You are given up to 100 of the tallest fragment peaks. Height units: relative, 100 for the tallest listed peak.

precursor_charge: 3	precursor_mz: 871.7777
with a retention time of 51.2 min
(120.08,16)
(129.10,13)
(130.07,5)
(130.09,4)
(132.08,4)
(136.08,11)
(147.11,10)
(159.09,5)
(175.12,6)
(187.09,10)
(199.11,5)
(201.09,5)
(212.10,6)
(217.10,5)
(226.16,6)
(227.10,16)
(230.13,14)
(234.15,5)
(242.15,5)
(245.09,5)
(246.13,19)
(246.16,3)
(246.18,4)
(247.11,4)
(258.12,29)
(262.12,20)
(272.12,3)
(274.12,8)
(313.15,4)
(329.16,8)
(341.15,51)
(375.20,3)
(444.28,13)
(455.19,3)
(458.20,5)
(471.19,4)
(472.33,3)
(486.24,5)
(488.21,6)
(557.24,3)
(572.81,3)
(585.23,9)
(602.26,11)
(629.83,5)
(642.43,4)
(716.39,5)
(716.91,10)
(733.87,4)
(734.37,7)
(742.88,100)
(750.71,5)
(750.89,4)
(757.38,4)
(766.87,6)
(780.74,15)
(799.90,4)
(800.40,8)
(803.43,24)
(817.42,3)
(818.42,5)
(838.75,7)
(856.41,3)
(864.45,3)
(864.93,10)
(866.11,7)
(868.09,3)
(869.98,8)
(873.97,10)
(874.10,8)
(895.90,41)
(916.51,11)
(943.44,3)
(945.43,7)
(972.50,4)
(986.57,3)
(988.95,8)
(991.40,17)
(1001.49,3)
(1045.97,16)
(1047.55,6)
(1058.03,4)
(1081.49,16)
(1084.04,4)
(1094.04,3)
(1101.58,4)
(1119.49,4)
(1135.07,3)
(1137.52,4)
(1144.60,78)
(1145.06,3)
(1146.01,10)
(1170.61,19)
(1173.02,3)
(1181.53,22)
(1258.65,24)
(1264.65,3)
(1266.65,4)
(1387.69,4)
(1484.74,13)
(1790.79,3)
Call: C(+57.02)LPKLEELKGDNDDENTGIAIIR
Conf.: 90%
Mass error: -0.1 ppm | Share of listed intensity explained: 9% | Measured neutral mass: 2612.311 Da
Peak identities: a_2 = 246.13; y_21^2 = 1170.61; y_21^3 = 780.74; b_2 = 274.12; precursor-NH3^3 = 866.11; y_1 = 175.12; y_6 = 642.43; y_19^2 = 1058.03; y_4 = 472.33; y_9 = 986.57; y_18^2 = 1001.49

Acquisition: Conditions of this sample: organism: mouse cecal microbiota; treatment: 100% U-13C glucose labelling; medium: deoxygenated M9 medium with 0.3 g/L sodium thioglycolate; setting: anaerobic incubation. Cleaved with trypsin. Recorded with HCD fragmentation (instrument: Orbitrap Fusion Lumos).